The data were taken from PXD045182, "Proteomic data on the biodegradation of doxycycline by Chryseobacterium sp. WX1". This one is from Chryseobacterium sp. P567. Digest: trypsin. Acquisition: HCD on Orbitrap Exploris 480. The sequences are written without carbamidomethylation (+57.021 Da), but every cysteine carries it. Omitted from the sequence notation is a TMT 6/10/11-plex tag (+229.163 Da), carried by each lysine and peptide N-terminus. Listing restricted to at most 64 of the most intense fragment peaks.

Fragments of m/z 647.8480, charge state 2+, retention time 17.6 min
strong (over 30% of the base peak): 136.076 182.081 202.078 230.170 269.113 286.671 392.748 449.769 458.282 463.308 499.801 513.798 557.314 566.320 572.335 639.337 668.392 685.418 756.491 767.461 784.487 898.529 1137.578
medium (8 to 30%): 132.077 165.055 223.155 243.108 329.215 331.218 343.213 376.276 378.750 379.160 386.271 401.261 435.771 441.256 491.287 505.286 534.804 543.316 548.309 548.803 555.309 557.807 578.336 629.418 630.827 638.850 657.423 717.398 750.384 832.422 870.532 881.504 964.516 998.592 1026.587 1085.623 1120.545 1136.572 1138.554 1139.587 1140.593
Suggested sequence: RGEIVNQSY
Probability: 99%
Could also be: nothing close
Modified residues: only the fixed ones
Formula: C53[13C]4H92N15[15N]O18
Error: -5.1 ppm
Observed mass: 1293.681 Da
Cleavage: one end was not made by the enzyme
Peak assignments: 182.081: y1+, 269.113: y2+, 386.271: b1+, 572.335: b3+, 685.418: b4+, 343.213: b4++, 784.487: b5+, 392.748: b5++, 898.529: b6+, 449.769: b6++, 1026.587: b7+, 513.798: b7++, 557.314: b8++, 379.160: y3-H2O+, 555.309: b3-NH3+, 668.392: b4-NH3+, 767.461: b5-NH3+, 881.504: b6-NH3+, 441.256: b6-NH3++, 505.286: b7-NH3++, 548.309: b8-H2O++, 548.803: b8-NH3++, 657.423: a4+, 756.491: a5+, 870.532: a6+, 998.592: a7+, 638.850: parent-H2O++, 639.337: parent-NH3++, 243.108: int NQ, 136.076: imm(Y), 230.170: intact tag